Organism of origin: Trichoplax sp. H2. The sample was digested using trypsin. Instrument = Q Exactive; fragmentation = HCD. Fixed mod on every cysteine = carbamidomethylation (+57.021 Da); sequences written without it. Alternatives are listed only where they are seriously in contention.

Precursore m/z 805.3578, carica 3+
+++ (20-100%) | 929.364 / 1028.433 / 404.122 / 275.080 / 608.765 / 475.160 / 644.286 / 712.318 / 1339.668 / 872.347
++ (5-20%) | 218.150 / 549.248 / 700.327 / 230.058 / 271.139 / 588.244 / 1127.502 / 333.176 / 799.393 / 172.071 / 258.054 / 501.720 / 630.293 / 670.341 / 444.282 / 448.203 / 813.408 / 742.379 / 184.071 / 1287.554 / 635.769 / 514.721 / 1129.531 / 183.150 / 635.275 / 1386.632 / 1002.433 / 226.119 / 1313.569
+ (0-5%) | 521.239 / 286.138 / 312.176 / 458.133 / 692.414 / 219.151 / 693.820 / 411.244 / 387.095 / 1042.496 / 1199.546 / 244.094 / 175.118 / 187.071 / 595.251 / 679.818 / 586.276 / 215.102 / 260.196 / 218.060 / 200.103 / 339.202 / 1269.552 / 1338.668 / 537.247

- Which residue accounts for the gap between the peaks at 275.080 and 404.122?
  Gap 129.042: glutamate (E), residue mass 129.043.

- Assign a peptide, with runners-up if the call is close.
  CNEAINKGDVDAVVGCYTDDAK
Chance of being right: 99%
Next best: nothing close

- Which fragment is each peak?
  218.150  y2 +AK
333.176  y3 +D
448.203  y4 +D
549.248  y5 +T
712.318  y6 +Y
872.347  y7 +C
929.364  y8 +G
1028.433  y9 +V
514.721  y9^2
1127.502  y10 +V
1313.569  y12 +DA
275.080  b2 +CN
404.122  b3 +E
475.160  b4 +A
588.244  b5 +I
1002.433  b9
501.720  b9^2
608.765  b11^2 +VD
1287.554  b12 +A
644.286  b12^2
1386.632  b13 +V
693.820  b13^2
258.054  b2-NH3
387.095  b3-NH3
458.133  b4-NH3
1269.552  b12-H2O
635.275  b12-H2O^2
635.769  b12-NH3^2
187.071  int(DA)
215.102  int(DV)
218.060  int(GC)
244.094  int(NE)
286.138  int(VDA)

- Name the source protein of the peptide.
  DUF4440 domain-containing protein (TRIADDRAFT_63889, B3RW04, Trichoplax adhaerens), residues 15 to 36.